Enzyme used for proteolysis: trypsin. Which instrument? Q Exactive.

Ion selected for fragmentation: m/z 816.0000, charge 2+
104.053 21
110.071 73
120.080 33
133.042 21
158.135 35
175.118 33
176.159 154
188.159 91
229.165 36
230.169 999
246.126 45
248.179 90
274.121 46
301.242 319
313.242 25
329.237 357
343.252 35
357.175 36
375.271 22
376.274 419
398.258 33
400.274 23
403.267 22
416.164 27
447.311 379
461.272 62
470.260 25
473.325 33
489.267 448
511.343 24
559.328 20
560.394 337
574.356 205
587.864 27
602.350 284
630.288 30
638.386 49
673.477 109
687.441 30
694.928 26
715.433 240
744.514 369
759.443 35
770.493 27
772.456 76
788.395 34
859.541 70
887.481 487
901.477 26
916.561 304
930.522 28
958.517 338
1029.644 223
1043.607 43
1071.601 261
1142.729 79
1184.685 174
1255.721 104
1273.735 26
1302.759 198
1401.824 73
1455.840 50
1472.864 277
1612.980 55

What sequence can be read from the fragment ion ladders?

Neutral precursor mass: 1629.985 Da, from m/z 816.0000 at charge 2+.

y ions read from the C-terminal end; the starting point is water plus a proton (19.018):
y1 376.274: +357.256 = K(+229.16)
y2 447.311: +71.037 = A
y3 560.394: +113.083 = L/I
y4 673.477: +113.083 = L/I
y5 744.514: +71.037 = A
y6 859.541: +115.027 = D
y7 916.561: +57.020 = G
y8 1029.644: +113.083 = L/I
y9 1142.729: +113.085 = L/I
y10 1302.759: +160.030 = C(+57.02)
From the end of the y ladder to the whole peptide (MH+): 328.23 = V with the terminal +229.16

Take a proton (1.007) as the start and read the b series from the N-terminus:
b1 329.237: +328.230 = V with the terminal +229.16
b2 489.267: +160.030 = C(+57.02)
b3 602.350: +113.083 = L/I
b4 715.433: +113.083 = L/I
b5 772.456: +57.023 = G
b6 887.481: +115.025 = D
b7 958.517: +71.036 = A
b8 1071.601: +113.084 = L/I
b9 1184.685: +113.084 = L/I
b10 1255.721: +71.036 = A
The last b ion falls 357.26 short of MH+ minus water, which corresponds to K(+229.16)

Spectrum assigned to (tmt)-VC(cam)ILGDAILAK(tmt) (calc. 1629.989 Da). The masses do not tell L from I, so that choice is not read from the ladders.

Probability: 99%
Ions assigned: whole tag at 230.17, b6 at 887.48, b2 at 489.27, y1 at 376.27, y2 at 447.31, y5 at 744.51, b1 at 329.24, b7 at 958.52, y3 at 560.39, a1 at 301.24, y7 at 916.56, b3 at 602.35, b8 at 1071.60, b4 at 715.43, y8 at 1029.64, a3 at 574.36, y10 at 1302.76, b9 at 1184.69, y4 at 673.48, b10 at 1255.72, y9 at 1142.73, b5 at 772.46, y6 at 859.54, a2 at 461.27, int C(cam)I at 274.12, int C(cam)I-28 at 246.13, a8 at 1043.61, int LGDA at 357.18, a4 at 687.44, a7 at 930.52, Imm-C(cam) at 133.04